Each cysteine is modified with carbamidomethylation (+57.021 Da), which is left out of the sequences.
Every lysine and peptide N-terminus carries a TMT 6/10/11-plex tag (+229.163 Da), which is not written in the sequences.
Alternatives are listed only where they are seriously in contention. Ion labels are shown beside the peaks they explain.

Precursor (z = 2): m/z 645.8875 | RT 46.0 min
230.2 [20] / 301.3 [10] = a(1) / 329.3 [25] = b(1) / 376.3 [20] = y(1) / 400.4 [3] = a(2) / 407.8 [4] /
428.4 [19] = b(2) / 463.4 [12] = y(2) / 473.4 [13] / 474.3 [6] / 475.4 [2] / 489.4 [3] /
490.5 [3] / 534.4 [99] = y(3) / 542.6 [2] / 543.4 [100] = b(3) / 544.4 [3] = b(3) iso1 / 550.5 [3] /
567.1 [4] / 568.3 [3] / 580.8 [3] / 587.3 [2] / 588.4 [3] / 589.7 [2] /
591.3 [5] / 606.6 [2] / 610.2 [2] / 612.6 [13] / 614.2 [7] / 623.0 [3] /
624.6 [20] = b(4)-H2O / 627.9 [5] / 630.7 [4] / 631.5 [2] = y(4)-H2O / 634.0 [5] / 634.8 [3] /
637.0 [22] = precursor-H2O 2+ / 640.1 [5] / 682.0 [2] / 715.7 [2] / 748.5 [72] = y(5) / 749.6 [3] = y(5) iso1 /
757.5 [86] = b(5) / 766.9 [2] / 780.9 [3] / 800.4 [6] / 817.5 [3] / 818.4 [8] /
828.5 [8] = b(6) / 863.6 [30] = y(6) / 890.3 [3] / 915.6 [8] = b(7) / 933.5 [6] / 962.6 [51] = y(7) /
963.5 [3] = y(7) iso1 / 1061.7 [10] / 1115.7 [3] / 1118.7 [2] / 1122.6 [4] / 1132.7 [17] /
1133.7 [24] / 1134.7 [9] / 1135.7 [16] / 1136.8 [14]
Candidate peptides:
1. VVDVDASK (confidence 0.99)
Formula: C51[13C]8H101N11[15N]2O18; Mass error: +0.6 ppm; Matched intensity: 69%; Bond coverage: 6 of 7; Precursor neutral mass: 1289.760 Da

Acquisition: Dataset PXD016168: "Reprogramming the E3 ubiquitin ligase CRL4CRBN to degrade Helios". Organism of origin: Homo sapiens. Sample conditions: run type: fraction series; strain: Jurkat; material: cells; health: T-cell acute lymphoblastic leukemia cell line; time: 4 hours; tmt channels: vehicle (DMSO) x3, ALV1 1 µM, ALV2 1 µM; fraction: 11. The peptides come from proteins digested with trypsin. These are CID spectra acquired on Orbitrap Fusion Lumos. Fragments were measured at unit resolution, so match them within 0.5 m/z.